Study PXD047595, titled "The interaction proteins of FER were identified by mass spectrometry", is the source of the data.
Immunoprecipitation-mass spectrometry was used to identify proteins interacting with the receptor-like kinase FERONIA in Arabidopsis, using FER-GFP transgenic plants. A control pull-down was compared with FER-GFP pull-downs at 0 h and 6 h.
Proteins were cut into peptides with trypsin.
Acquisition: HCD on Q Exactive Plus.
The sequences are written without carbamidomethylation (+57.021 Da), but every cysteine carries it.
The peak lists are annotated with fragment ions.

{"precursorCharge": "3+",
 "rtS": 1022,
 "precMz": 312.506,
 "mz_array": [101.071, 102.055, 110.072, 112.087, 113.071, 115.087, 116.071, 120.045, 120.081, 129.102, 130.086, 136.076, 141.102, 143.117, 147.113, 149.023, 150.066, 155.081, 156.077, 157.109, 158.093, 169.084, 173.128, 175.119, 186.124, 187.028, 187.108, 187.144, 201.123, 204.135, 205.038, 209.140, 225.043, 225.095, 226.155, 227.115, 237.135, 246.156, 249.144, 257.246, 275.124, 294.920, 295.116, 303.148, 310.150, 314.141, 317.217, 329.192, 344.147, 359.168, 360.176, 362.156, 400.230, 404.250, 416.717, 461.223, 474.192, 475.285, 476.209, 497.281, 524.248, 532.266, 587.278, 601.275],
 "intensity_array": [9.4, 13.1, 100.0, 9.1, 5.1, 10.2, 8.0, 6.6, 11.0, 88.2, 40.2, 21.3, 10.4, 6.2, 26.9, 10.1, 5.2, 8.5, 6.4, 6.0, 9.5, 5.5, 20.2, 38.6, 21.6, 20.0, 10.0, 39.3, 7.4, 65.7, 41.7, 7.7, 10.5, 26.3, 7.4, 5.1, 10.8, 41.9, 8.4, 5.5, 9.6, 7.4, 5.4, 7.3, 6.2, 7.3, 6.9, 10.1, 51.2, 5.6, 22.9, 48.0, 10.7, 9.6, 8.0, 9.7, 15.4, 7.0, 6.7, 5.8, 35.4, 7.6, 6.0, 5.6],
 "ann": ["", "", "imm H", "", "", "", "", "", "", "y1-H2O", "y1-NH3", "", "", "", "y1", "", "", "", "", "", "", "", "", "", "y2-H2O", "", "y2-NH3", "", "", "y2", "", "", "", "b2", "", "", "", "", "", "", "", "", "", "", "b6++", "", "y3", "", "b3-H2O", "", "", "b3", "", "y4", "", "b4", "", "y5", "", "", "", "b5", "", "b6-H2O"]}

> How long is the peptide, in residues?
Length: 9 residues.

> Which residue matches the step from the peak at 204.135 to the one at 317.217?
Observed difference: 113.082. Matching residue: leucine or isoleucine (L/I). Residue mass: 113.084.

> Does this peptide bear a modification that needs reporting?
The answer is no.

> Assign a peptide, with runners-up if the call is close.
SHHVASIGK (confident, 99%)